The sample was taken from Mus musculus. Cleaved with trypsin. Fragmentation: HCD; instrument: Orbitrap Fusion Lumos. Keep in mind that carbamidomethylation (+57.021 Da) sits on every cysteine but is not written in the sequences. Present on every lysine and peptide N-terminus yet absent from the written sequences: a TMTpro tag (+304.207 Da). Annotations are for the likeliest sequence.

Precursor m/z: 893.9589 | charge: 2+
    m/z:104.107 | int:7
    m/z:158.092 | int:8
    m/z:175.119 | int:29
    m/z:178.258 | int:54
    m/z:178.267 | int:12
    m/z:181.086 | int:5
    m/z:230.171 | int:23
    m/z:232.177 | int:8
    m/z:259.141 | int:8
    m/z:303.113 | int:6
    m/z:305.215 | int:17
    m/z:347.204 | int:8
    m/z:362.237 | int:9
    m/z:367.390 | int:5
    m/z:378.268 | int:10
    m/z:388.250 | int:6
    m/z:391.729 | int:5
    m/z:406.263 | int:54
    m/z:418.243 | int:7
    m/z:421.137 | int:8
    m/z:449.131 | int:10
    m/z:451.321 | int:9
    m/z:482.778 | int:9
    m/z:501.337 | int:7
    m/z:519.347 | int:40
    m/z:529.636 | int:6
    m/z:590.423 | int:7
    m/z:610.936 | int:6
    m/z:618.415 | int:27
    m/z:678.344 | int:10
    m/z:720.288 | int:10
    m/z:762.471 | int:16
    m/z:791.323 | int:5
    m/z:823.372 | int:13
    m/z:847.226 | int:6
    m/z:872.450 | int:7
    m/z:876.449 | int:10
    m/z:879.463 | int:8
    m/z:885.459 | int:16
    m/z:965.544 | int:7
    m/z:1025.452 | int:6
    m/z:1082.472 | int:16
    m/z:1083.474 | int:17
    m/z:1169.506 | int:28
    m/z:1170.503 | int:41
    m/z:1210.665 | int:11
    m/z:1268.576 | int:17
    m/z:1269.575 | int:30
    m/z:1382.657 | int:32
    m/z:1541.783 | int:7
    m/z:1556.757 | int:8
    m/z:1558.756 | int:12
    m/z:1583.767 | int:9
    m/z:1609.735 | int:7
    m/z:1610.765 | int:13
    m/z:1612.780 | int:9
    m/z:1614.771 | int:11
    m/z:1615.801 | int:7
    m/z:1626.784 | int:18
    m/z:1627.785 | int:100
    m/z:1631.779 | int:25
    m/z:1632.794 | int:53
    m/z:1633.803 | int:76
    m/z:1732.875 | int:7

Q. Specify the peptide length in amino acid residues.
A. It has 15 residues.

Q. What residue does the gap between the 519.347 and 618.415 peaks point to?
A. Delta = 99.068; match: valine (V) (residue mass 99.068).

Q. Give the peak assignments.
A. [(158.092, "y1-NH3"), (175.119, "y1"), (259.141, "y2-NH3"), (303.113, "internal ACA"), (305.215, "tag ion"), (347.204, "y3"), (378.268, "a1"), (406.263, "b1"), (418.243, "y4"), (501.337, "b2-H2O"), (519.347, "b2"), (590.423, "a3"), (618.415, "b3"), (762.471, "b5"), (823.372, "y8"), (1025.452, "y10"), (1082.472, "y11"), (1083.474, "y11+i"), (1169.506, "y12"), (1170.503, "y12+i"), (1268.576, "y13")]

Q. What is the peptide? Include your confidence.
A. TLVSGMASSACAATR [firm, 99%]